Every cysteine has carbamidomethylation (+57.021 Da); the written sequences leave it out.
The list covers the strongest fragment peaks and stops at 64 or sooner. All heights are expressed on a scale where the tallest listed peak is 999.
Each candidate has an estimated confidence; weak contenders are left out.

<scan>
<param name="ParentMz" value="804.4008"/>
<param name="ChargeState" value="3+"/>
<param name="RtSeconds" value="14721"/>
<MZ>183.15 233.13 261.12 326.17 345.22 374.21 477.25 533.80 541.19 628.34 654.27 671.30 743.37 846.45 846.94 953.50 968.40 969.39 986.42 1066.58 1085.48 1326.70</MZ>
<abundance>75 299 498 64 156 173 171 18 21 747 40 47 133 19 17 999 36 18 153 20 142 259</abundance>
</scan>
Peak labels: 233.13 is int. PY-CO | 261.12 is int. PY | 326.17 is int. EVP | 345.22 is y3 | 374.21 is int. PYL | 477.25 is y9^2 | 533.80 is y10^2 | 541.19 is b5-NH3 | 628.34 is y6 | 654.27 is b6-NH3 | 671.30 is b6 | 743.37 is y7 | 953.50 is y9 | 968.40 is b8-H2O | 969.39 is b8-NH3 | 986.42 is b8 | 1066.58 is y10 | 1085.48 is b9 | 1326.70 is y12
Sequences that fit:
- QQDGELWEVPYLPIDPADIGR: 90%
Mods: none; Calculated monoisotopic mass: 2410.1805 Da; Explained intensity: 97%; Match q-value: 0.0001; Protein match: 2-isopropylmalate synthase (leuA, Q88P28); Taxon: Pseudomonas putida; Neutral mass: 2410.181 Da; Residues whose order the peaks leave open: Q1-L6, W7-E8, P10-Y11, P13-I14, P16-D18, I19-R21

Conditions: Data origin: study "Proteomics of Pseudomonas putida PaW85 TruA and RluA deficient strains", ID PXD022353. Taxonomy: Pseudomonas putida KT2440. Experimental condition: strain: PaW85 (KT2440 isogenic); material: whole cells; genotype: truA deletion; medium: M9 glucose + casamino acids; time: mid-log phase. For digestion, trypsin was used. Acquired on LTQ Orbitrap XL.